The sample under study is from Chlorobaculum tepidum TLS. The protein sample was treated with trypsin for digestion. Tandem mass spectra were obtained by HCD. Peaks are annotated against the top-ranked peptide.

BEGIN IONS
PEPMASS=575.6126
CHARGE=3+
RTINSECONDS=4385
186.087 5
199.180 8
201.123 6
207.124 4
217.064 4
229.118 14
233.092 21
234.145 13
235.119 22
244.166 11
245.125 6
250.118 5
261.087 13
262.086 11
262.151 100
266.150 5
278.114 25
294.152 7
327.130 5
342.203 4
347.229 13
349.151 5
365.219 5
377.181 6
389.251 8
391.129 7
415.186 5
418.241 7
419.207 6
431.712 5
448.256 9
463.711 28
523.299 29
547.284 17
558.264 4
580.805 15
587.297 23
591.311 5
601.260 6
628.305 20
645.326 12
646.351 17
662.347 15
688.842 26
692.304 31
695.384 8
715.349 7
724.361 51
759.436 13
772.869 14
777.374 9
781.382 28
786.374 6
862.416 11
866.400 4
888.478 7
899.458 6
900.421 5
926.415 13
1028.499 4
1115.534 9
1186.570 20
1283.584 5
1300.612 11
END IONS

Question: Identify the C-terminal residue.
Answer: Arginine, R.

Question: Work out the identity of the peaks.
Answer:
- 262.151: y2 +SR
- 377.181: y3 +D
- 591.311: y5 +TL
- 662.347: y6 +A
- 777.374: y7 +D
- 580.805: y10^2 +NRI
- 645.326: y11^2 +E
- 688.842: y12^2 +S
- 724.361: y13^2 +A
- 781.382: y14^2 +N
- 278.114: b2 +YN
- 349.151: b3 +A
- 245.125: y2-17
- 715.349: y13-18^2
- 772.869: y14-17^2
- 261.087: b2-17
- 250.118: a2
- 186.087: internal-NA
- 201.123: internal-ID-28
- 229.118: internal-ID

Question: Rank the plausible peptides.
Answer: YNASENRIDATLDSR
Match confidence: 99%

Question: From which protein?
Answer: N-acetylmuramoyl-L-alanine amidase (amiB, Q8KGB4), residues 119 to 133.